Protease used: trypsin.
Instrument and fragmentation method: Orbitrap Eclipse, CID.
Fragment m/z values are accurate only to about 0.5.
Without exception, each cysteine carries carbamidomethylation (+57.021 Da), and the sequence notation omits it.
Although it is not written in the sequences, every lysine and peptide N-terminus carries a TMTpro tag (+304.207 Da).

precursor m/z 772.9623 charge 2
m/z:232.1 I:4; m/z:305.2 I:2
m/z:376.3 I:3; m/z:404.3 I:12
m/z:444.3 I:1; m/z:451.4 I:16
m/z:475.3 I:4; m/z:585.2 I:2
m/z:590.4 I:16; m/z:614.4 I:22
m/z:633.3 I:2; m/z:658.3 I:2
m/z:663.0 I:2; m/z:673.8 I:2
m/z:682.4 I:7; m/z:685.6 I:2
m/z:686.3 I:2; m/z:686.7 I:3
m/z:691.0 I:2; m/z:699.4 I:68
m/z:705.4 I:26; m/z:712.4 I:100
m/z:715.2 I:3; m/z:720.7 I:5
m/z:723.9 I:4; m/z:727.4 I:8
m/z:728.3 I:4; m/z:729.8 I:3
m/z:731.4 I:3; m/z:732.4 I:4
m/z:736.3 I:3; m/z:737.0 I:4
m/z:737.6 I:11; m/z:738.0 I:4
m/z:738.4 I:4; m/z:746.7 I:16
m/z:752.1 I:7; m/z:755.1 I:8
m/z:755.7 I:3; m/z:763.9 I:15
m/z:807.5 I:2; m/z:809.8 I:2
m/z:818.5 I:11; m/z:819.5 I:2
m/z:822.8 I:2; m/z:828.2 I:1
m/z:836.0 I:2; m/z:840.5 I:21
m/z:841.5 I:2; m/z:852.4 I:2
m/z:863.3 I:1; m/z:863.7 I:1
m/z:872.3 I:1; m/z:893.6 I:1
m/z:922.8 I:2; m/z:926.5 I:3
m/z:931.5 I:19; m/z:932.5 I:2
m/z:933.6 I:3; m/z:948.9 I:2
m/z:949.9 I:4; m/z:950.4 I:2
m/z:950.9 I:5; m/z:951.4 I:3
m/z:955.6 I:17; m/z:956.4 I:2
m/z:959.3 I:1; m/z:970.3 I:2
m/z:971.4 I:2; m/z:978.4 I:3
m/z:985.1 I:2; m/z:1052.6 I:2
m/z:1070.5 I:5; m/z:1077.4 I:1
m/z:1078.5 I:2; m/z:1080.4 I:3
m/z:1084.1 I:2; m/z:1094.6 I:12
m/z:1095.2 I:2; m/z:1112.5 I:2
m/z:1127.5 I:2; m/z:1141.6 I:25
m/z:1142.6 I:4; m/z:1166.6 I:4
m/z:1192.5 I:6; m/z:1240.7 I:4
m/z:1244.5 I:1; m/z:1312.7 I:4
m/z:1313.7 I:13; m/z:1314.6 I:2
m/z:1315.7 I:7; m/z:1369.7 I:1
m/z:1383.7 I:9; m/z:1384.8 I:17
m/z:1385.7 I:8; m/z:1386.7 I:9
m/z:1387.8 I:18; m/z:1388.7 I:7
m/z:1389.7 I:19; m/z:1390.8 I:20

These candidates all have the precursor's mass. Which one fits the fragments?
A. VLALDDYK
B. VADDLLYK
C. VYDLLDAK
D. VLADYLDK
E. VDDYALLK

Candidate B. Matched b and y ion counts: 7 for A, 14 for B, 7 for C, 4 for D and 4 for E.

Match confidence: 99%
Fragment ions: 451.4 [y1], 614.4 [y2], 727.4 [y3], 840.5 [y4], 955.6 [y5], 1070.5 [y6], 1141.6 [y7], 404.3 [b1], 475.3 [b2], 590.4 [b3], 705.4 [b4], 818.5 [b5], 931.5 [b6], 1094.6 [b7], 1052.6 [y6-H2O], 376.3 [a1], 763.9 [p-H2O++], 728.3 [y3 isotope], 819.5 [b5 isotope], 841.5 [y4 isotope], 932.5 [b6 isotope], 956.4 [y5 isotope], 1142.6 [y7 isotope]